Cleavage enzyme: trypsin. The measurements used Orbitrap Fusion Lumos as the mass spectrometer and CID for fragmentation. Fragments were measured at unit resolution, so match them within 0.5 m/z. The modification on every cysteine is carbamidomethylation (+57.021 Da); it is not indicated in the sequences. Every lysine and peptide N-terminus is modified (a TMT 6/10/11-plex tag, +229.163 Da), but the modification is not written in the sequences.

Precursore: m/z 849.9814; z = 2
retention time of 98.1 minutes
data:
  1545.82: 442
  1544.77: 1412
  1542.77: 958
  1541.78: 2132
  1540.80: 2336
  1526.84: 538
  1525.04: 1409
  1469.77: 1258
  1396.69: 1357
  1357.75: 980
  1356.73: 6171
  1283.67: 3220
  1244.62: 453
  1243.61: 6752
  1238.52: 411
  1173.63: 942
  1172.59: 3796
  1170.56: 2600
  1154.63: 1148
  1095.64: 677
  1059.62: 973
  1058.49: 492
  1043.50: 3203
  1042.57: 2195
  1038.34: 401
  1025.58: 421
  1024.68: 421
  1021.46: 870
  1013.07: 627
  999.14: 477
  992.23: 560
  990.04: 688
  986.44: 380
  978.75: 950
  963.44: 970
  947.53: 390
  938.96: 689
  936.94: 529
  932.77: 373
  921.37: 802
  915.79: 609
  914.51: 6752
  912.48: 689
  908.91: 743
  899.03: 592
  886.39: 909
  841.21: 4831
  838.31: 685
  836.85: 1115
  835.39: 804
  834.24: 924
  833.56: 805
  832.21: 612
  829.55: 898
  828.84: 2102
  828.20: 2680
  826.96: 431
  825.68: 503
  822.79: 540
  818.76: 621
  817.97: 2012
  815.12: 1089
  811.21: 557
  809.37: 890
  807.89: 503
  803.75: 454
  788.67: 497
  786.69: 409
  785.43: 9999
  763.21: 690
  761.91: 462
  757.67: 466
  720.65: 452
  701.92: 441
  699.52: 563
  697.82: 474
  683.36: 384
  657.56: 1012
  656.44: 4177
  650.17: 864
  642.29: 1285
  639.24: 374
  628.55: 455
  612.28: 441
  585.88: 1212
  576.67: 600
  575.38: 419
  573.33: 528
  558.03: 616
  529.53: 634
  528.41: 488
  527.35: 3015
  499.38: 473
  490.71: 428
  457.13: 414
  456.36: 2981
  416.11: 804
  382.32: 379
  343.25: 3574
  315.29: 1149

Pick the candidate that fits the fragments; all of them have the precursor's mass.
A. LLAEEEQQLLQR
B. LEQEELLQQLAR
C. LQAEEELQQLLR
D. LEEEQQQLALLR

(A)
Matched ions (b and y): 17 for A, 4 for B, 7 for C and 6 for D.

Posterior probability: 0.99
Fragment matches:
315.29	a1
343.25	b1
416.11	y3
456.36	b2
499.38	a3
527.35	b3
528.41	b3 13C
656.44	b4
657.56	b4 13C
785.43	y6 or b5
841.21	prec-H2O²⁺
914.51	y7
1024.68	b7-H2O
1042.57	b7
1043.50	y8
1154.63	y9-H2O
1170.56	b8
1172.59	y9
1173.63	y9 13C
1243.61	y10
1244.62	y10 13C
1283.67	b9
1356.73	y11
1357.75	y11 13C
1396.69	b10